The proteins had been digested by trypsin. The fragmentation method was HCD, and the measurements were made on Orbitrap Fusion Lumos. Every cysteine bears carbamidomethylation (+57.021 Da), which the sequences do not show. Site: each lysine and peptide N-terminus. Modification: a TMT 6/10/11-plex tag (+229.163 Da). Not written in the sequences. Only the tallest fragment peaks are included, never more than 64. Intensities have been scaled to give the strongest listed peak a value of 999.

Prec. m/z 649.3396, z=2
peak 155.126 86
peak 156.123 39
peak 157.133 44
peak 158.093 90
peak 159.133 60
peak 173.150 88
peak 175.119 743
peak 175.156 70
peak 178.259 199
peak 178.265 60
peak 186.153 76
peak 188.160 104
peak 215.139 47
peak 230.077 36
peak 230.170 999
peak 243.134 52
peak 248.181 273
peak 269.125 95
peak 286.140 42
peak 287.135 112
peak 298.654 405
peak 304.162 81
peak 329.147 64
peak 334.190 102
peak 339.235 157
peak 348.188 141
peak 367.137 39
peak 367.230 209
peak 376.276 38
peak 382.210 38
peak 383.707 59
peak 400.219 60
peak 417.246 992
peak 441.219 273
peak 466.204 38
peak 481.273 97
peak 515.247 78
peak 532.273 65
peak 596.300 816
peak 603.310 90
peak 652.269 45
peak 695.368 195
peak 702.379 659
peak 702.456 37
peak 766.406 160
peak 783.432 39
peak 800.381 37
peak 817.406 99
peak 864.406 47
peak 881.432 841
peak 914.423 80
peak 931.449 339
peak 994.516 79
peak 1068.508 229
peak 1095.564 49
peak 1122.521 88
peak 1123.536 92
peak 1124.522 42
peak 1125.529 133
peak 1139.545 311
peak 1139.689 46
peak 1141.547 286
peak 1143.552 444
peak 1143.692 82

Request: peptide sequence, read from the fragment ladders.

Neutral precursor mass: 1296.665 Da, from m/z 649.3396 at charge 2+.

We read the y series from the C-terminus, starting from water plus a proton (19.018):
y1 175.119: +156.101 = R
y2 304.162: +129.043 = E
y3 417.246: +113.084 = L/I
y4 532.273: +115.027 = D
y5 603.310: +71.037 = A
y6 702.379: +99.069 = V
y7 817.406: +115.027 = D
y8 931.449: +114.043 = N
Subtracting the last y ion from MH+: 366.22 = H with the terminal +229.16

The b-ion series, read from the N-terminus, with a start of 1.007 (one proton):
b1 367.230: +366.223 = H with the terminal +229.16
b2 481.273: +114.043 = N
b3 596.300: +115.027 = D
b4 695.368: +99.068 = V
b5 766.406: +71.038 = A
b6 881.432: +115.026 = D
b7 994.516: +113.084 = L/I
MH+ minus water minus the last b ion: 285.15 = a gap consistent with E + R, or V + W

The assignment is HNDVADLER, and calculation gives its mass as 1296.663 Da. Telling L from I takes more than these masses.

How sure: 99%
Fragment assignments: 230.170 (whole tag), 417.246 (y3), 881.432 (b6), 596.300 (b3), 175.119 (y1), 702.379 (y6), 931.449 (y8), 441.219 (b6^2), 367.230 (b1), 695.368 (b4), 766.406 (b5), 339.235 (a1), 348.188 (b4^2), 287.135 (y2-NH3), 817.406 (y7), 481.273 (b2), 158.093 (y1-NH3), 603.310 (y5), 304.162 (y2), 914.423 (y8-NH3), 994.516 (b7), 515.247 (y4-NH3), 532.273 (y4), 329.147 (NDV internal), 400.219 (y3-NH3), 383.707 (b5^2), 243.134 (LE internal), 215.139 (LE-CO internal), 864.406 (b6-NH3), 286.140 (DVA internal), 800.381 (y7-NH3), 230.077 (ND internal)